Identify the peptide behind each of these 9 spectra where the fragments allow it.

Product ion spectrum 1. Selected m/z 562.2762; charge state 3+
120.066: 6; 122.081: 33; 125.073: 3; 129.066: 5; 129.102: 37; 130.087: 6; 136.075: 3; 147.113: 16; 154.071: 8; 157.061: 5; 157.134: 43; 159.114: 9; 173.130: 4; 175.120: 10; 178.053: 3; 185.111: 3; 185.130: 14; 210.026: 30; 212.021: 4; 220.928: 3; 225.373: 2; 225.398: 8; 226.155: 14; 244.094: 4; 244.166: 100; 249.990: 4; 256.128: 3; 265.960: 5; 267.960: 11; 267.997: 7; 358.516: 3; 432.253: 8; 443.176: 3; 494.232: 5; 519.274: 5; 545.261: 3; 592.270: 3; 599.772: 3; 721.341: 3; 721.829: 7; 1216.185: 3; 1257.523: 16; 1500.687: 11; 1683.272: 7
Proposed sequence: ALSNSNHSHHLQDPK 0.60
Peak identities:
m/z 244.166: y2
m/z 157.134: a2
m/z 129.102: y1-H2O
m/z 147.113: y1
m/z 185.130: b2
m/z 226.155: y2-H2O
m/z 1500.687: y13
m/z 130.087: y1-NH3
m/z 244.094: int. QD
m/z 721.341: b13^2+

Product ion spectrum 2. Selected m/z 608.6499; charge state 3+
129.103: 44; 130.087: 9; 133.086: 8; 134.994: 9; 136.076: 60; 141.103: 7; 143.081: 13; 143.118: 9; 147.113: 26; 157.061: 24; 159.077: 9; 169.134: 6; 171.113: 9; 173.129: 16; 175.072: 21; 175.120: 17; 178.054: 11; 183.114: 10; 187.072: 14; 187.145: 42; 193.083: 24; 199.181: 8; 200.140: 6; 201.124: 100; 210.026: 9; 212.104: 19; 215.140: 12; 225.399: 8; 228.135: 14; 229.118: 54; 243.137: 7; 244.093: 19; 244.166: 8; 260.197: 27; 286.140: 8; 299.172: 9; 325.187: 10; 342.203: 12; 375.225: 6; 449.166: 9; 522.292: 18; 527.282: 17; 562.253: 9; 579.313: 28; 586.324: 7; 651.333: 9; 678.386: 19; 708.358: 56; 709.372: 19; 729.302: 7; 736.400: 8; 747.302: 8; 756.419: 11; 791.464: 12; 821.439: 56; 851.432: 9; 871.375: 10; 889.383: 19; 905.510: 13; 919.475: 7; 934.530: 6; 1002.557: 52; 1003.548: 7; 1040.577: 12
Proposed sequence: VPPAQTGGGHTTTSFIPR 0.20; else DILNAVKDKVDAVYSSS 0.15
More than one peptide fits the precursor and some of the fragments.
Peak identities under the best match:
m/z 821.439: y7
m/z 708.358: b8
m/z 175.120: y1
m/z 651.333: b7
m/z 169.134: a2

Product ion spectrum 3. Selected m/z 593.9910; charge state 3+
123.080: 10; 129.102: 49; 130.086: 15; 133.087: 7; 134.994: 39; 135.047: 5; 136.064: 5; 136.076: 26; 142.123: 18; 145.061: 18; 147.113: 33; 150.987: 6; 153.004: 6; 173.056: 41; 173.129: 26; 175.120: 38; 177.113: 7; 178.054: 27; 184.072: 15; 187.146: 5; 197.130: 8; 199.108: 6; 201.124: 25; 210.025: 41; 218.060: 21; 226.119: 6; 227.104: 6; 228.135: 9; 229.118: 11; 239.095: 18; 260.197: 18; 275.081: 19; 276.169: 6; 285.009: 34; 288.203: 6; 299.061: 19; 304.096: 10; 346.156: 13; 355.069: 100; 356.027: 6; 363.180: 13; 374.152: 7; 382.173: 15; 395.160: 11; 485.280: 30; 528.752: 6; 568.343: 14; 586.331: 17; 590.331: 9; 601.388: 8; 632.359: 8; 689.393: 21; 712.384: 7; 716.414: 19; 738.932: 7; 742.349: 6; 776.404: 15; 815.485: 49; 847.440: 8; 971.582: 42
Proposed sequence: unidentified

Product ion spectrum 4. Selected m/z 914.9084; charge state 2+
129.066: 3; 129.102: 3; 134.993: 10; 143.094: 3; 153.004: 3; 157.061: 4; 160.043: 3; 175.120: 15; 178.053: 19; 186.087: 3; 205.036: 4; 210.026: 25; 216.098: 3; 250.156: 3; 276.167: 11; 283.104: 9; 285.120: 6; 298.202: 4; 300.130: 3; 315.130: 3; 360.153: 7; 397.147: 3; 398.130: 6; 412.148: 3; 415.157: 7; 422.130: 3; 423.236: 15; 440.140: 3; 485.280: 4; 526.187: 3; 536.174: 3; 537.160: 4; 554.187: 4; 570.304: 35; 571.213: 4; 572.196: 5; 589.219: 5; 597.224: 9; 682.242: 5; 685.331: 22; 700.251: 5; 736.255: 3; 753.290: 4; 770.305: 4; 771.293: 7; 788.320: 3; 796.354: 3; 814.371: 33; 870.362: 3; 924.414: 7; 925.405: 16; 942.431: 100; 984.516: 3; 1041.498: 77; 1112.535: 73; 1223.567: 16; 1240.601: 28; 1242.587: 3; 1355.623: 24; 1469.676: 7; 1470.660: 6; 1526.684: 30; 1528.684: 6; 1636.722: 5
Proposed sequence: no peptide assigned

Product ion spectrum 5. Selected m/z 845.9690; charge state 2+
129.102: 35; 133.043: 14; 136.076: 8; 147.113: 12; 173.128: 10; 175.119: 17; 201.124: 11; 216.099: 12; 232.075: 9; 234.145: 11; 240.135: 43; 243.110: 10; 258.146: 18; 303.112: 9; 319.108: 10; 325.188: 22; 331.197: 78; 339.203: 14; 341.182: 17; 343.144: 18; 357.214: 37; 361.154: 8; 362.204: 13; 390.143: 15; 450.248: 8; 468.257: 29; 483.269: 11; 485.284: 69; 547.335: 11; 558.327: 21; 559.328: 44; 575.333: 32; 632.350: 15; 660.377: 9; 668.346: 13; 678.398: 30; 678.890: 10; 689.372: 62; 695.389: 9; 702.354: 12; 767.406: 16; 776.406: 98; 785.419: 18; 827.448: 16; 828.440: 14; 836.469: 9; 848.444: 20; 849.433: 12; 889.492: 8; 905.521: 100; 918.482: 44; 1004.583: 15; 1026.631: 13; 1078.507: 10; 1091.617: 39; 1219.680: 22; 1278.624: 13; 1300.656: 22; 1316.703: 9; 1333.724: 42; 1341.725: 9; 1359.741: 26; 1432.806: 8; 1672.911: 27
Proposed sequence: unassigned

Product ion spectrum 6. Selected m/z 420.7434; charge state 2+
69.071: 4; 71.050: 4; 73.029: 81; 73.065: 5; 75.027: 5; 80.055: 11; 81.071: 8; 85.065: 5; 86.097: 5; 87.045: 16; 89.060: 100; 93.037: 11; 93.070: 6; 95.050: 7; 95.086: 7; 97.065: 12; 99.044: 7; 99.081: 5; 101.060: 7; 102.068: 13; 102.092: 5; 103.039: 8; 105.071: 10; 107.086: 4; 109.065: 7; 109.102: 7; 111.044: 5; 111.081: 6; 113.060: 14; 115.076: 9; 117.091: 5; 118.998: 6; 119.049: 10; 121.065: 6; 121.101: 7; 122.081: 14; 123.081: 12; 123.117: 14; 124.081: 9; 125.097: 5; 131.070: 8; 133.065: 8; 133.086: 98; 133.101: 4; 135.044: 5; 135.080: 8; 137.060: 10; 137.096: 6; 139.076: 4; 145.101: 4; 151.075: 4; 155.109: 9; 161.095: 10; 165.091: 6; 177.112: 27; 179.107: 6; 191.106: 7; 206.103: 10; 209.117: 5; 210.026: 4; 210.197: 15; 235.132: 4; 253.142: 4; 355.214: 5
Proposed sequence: unidentified

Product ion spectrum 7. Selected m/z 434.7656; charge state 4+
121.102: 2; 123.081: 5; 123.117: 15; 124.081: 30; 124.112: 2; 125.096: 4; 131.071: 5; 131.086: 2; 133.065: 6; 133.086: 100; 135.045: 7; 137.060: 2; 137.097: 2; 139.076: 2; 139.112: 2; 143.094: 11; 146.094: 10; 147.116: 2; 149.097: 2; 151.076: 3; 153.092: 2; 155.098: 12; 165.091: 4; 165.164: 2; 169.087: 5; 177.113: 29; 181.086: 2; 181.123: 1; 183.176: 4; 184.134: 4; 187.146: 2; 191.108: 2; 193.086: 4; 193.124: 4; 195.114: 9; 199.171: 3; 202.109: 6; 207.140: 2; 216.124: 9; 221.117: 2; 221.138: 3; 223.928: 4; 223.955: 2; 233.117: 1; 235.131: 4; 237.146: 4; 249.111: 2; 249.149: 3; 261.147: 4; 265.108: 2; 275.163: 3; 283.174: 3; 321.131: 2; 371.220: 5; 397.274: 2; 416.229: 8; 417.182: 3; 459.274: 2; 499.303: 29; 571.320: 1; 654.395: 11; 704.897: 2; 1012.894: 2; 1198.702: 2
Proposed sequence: unassigned

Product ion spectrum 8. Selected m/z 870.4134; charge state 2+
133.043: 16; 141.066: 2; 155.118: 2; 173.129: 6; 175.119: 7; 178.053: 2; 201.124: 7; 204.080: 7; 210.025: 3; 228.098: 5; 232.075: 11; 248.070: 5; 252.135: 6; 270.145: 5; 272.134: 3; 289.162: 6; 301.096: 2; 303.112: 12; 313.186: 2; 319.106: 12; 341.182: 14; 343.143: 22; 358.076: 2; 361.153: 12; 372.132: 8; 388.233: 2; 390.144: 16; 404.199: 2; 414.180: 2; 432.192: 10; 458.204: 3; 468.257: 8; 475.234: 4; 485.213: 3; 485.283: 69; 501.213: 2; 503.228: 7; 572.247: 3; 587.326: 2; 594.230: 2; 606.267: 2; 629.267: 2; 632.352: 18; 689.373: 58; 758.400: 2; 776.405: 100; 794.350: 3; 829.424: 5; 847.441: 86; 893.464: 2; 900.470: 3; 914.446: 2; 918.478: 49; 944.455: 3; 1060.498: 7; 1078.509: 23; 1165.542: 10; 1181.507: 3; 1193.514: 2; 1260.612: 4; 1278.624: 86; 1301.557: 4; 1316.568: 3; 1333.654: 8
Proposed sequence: no peptide assigned

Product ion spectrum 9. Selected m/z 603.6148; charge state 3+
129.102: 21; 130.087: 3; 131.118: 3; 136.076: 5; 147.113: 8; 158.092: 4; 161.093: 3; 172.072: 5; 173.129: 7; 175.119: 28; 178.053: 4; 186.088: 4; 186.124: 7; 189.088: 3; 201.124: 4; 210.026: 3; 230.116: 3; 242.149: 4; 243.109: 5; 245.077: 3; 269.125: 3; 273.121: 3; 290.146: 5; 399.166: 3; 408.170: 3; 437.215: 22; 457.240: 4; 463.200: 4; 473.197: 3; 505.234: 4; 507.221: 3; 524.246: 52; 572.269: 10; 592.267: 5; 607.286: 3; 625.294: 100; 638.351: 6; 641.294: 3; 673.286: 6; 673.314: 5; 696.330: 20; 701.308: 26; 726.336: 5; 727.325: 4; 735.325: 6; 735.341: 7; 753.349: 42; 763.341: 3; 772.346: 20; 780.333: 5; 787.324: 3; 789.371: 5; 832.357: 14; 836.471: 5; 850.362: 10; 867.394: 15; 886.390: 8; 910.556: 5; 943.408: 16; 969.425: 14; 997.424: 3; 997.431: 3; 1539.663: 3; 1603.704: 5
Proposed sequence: ANATFSSEQENPKEEK 0.45
Peak identities:
m/z 437.215: y7^2+
m/z 129.102: y1-H2O
m/z 147.113: y1
m/z 726.336: y12^2+
m/z 592.267: b6
m/z 505.234: b5
m/z 186.088: b2
m/z 158.092: a2
m/z 130.087: y1-NH3

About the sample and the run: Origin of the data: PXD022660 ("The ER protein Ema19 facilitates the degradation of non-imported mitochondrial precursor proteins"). The study's record names Chlamydomonas reinhardtii and Saccharomyces cerevisiae. Digestion of the proteins employed trypsin. The measurements were made on Q Exactive HF. Fragment peaks have been charge-reduced to 1+ wherever their charge could be determined.